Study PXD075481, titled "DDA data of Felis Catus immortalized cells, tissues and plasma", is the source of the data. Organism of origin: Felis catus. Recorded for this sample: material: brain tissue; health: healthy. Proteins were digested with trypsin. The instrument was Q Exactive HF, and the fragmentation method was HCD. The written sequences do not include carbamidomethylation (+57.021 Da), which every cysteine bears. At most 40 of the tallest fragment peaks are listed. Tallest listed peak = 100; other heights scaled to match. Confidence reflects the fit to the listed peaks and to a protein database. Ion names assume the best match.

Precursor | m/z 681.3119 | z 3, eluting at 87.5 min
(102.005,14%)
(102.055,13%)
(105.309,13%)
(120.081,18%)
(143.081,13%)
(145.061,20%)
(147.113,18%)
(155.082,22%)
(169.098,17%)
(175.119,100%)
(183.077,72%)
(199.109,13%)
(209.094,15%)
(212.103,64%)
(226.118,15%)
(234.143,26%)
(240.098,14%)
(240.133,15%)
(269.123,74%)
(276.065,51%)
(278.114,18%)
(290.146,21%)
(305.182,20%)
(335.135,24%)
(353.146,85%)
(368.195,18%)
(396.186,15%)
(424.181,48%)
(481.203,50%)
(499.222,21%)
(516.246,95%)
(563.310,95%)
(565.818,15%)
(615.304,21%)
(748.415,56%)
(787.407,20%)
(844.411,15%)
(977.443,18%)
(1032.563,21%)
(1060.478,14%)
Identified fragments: y1 +R (175.119); y2 +D (290.146); y4 +PE (516.246); y5 +V (615.304); y7 +TA (787.407); y8 +G (844.411); y10 +SE (1060.478); b2 +(pyro)-QP (209.094); b4 +SG (353.146); b5 +A (424.181); b6 +G (481.203); y4-NH3 (499.222); b3-H2O (278.114); b4-H2O (335.135); a5 (396.186); SG internal (145.061); CD internal (276.065); immonium E (102.055)
Assignment: (pyro)-QPSGAGLCDISEGTAVPEDR 99%
Calculated mass: 2040.9058 Da; Mass error: +3.9 ppm; Share of listed intensity explained: 50%; Cleavages seen: 11 of 19; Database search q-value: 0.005; Measured neutral mass: 2040.914 Da; Order not fixed by the main ion series: Q1-P2, S3-G4, L7-I10, S11-E12, T14-A15, P17-E18